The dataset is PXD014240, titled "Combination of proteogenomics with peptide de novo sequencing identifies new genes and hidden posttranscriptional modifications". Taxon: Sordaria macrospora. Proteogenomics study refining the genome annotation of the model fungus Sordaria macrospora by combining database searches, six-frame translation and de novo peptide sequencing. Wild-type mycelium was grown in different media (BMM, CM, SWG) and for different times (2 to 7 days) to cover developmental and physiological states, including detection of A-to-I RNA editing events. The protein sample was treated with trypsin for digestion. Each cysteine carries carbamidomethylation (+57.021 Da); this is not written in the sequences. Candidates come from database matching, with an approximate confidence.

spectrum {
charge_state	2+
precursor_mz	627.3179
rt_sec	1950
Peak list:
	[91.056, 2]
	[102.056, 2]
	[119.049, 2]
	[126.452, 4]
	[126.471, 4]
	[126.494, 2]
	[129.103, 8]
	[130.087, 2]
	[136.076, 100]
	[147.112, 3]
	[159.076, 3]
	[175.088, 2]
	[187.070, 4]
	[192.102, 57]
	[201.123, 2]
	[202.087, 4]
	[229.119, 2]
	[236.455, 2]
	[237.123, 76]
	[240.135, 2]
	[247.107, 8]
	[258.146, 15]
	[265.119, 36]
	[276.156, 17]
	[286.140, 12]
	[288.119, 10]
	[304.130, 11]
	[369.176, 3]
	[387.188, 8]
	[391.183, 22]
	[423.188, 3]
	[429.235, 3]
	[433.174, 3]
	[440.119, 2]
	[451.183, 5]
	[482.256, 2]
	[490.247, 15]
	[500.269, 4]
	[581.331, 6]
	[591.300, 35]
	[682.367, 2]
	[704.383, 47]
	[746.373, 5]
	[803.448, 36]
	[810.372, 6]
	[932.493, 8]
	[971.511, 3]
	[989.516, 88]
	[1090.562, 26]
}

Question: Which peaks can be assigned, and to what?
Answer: Imm-Y (136.076) | y9 (989.516) | a2 (237.123) | y6 (704.383) | y7 (803.448) | b2 (265.119) | y5 (591.300) | y10 (1090.562) | y3 (391.183) | y2 (276.156) | y4 (490.247) | y2-H2O (258.146) | int(GEV) (286.140) | b3-H2O (304.130) | int(TGE) (288.119) | y8 (932.493) | b2-H2O (247.107) | y1-H2O (129.103) | int(TGEV) (387.188) | b7-H2O (746.373) | b4 (451.183) | int(GE) (187.070) | y9-H2O (971.511) | int(LTVD) (429.235) | int(TG) (159.076) | a4 (423.188) | y1 (147.112) | b4-H2O (433.174) | int(EV) (229.119) | y1-NH3 (130.087) | Imm-E (102.056) | int(TV) (201.123)

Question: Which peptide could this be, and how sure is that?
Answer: {"YTGEVLTVDEK": "99%"}

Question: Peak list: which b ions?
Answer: b2 and b4.

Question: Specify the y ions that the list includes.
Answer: y1, y2, y3, y4, y5, y6, y7, y8, y9 and y10.